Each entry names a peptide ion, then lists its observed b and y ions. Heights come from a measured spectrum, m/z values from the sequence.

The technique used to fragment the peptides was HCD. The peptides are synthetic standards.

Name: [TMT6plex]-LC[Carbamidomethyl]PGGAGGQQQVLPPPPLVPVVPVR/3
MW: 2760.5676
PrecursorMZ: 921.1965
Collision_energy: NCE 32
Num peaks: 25
175.119 5 y(1)+
333.719 1 y(6)++
343.254 5 b(1)+
371.240 5 y(3)+
488.321 1 y(9)++
503.285 15 b(2)+
536.847 30 y(10)++
585.374 22 y(11)++
633.900 49 y(12)++
657.359 4 b(4)+
666.430 16 y(6)+
714.381 8 b(5)+
785.418 21 b(6)+
842.439 12 b(7)+
960.575 2 y(18)++
975.635 6 y(9)+
1027.519 23 b(9)+
1072.688 14 y(10)+
1155.578 10 b(10)+
1169.740 17 y(11)+
1266.793 100 y(12)+
1283.636 8 b(11)+
1379.877 9 y(13)+
1382.705 14 b(12)+
1495.789 25 b(13)+

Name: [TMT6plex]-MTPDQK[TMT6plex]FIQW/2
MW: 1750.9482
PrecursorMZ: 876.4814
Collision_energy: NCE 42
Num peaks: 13
205.097 4 y(1)+
361.211 100 b(1)+
462.258 75 b(2)+
580.331 38 b(6)++
653.865 25 b(7)++
674.338 86 b(4)+
710.407 9 b(8)++
802.397 24 b(5)+
950.566 8 y(5)+
1078.625 8 y(6)+
1159.655 5 b(6)+
1290.704 9 y(8)+
1391.752 7 y(9)+

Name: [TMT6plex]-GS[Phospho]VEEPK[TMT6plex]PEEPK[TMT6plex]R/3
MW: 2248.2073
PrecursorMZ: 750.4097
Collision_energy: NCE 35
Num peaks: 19
175.119 27 y(1)+
287.192 18 b(1)+
315.218 16 y(3)++
379.740 17 y(4)++
454.190 8 b(2)+
492.787 10 y(6)++
629.430 24 y(3)+
633.331 6 b(7)++
671.416 4 y(7)++
682.301 7 b(4)+
719.943 100 y(8)++
746.378 3 b(9)++
758.472 10 y(4)+
784.464 19 y(9)++
811.344 9 b(5)+
848.985 8 y(10)++
898.520 16 y(11)++
984.568 25 y(6)+
1438.878 4 y(8)+

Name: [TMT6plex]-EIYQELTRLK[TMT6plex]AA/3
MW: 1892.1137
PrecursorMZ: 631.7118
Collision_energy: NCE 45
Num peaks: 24
161.092 3 y(2)+
359.213 100 b(1)+
394.271 2 y(5)++
444.795 2 y(6)++
472.297 80 b(2)+
501.337 17 y(7)++
518.350 33 y(3)+
565.858 2 y(8)++
629.888 5 y(9)++
631.434 26 y(4)+
631.851 7 b(8)++
635.360 60 b(3)+
688.393 2 b(9)++
763.419 39 b(4)+
767.961 10 y(11)++
787.535 3 y(5)+
888.583 4 y(6)+
892.461 37 b(5)+
1001.667 3 y(7)+
1005.545 6 b(6)+
1106.593 5 b(7)+
1130.709 4 y(8)+
1258.768 3 y(9)+
1421.831 4 y(10)+

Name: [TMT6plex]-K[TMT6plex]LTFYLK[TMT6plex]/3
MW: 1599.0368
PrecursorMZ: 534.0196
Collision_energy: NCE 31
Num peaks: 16
294.218 39 b(1)++
326.715 2 y(3)++
350.760 52 b(2)++
376.276 47 y(1)+
401.284 100 b(3)++
474.818 72 b(4)++
489.360 45 y(2)+
556.349 48 b(5)++
587.428 5 b(1)+
612.891 24 b(6)++
652.423 34 y(3)+
700.512 2 b(2)+
799.492 28 y(4)+
801.560 3 b(3)+
900.539 17 y(5)+
1013.623 9 y(6)+

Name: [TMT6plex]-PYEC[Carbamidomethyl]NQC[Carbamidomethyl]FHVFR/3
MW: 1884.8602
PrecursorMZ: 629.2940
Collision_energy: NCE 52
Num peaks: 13
175.119 84 y(1)+
279.661 12 y(4)++
322.187 45 y(2)+
327.223 10 b(1)+
421.256 37 y(3)+
490.286 100 b(2)+
558.315 20 y(4)+
619.329 58 b(3)+
705.383 8 y(5)+
779.360 7 b(4)+
865.414 6 y(6)+
893.402 4 b(5)+
993.472 2 y(7)+

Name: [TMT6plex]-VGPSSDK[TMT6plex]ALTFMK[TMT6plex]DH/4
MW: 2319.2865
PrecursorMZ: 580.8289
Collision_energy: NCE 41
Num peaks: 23
156.077 100 y(1)+
271.104 23 y(2)+
314.684 6 y(3)++
329.239 27 b(1)+
380.205 6 y(4)++
386.260 52 b(2)+
453.739 6 y(5)++
504.263 3 y(6)++
565.335 54 b(7)++
570.345 11 b(4)+
600.853 64 b(8)++
628.362 22 y(3)+
657.395 32 b(9)++
684.071 6 b(13)+++
707.919 14 b(10)++
722.413 10 b(14)+++
759.402 15 y(4)+
772.404 26 b(6)+
781.453 3 b(11)++
846.973 3 b(12)++
906.471 9 y(5)+
919.498 4 y(12)++
1007.518 10 y(6)+